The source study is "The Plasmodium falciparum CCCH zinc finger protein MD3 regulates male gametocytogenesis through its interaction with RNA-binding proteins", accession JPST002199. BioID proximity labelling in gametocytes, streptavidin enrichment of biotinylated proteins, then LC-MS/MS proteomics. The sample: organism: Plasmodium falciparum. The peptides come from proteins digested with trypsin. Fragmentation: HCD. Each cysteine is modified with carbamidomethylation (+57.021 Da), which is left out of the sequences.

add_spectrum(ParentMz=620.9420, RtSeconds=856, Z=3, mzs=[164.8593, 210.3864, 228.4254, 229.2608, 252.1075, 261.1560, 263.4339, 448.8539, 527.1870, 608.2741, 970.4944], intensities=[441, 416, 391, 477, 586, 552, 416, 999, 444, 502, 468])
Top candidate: HNLENNEYNNETQNK
Assignment confidence: tentative, 60%
Precursor neutral mass: 1859.804 Da
Fragment ions:
- 261.16: y2 +NK
- 252.11: b2 +HN
- 608.27: b5 +LEN